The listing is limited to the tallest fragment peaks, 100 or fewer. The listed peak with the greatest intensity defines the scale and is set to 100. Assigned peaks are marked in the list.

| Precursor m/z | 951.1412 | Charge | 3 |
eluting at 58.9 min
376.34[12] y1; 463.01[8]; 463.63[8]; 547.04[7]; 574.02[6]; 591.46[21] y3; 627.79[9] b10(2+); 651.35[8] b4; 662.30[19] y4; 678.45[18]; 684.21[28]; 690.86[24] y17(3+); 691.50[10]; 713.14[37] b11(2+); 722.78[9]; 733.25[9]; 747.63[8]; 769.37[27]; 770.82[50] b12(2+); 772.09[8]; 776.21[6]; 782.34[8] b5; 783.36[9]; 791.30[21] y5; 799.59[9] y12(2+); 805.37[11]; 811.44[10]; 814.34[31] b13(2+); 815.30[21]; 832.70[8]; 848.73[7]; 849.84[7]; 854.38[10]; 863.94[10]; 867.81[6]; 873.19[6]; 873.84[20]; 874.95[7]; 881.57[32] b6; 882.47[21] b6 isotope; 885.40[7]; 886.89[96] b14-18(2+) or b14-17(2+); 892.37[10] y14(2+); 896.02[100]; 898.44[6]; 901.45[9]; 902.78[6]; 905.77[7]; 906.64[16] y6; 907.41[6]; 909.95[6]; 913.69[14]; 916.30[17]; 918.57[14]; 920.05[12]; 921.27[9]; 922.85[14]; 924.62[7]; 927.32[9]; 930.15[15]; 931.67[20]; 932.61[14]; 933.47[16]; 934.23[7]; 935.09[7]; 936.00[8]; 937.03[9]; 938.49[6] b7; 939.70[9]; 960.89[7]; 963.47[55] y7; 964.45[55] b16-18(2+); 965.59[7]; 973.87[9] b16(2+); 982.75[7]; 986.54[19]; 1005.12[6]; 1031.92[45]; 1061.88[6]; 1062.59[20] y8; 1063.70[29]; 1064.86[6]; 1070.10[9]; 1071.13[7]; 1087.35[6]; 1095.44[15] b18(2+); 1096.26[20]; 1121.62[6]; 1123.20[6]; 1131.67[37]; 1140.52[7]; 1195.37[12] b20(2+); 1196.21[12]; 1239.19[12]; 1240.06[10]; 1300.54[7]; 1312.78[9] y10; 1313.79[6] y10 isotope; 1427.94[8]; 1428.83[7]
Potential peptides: {"[TMT6plex]-HQGVMVGMGQK[Acetyl]DSYVGDEAQSK[TMT6plex]": "99%"}
Formula: C115[13C]8H197N31[15N]2O40S2; Precursor mass error: -1.0 ppm; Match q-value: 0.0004; Measured neutral mass: 2850.402 Da; Order taken from the database: H1-V4, G9-Q10

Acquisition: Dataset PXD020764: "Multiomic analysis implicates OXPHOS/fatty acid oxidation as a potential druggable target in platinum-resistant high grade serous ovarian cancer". The sample derives from Homo sapiens. Sample conditions: material: cells; health: high grade serous ovarian cancer; extract: acetyl-lysine peptide enrichment (acetylome); multiplexed conditions: cell line pairs (platinum-sensitive and resistant), carboplatin 8 h, 24 h or vehicle, plus bridge channel. Proteolysis: trypsin. The spectra come from Orbitrap Fusion, and fragmentation was by CID. Low-resolution MS/MS; allow 0.5 m/z on fragment masses.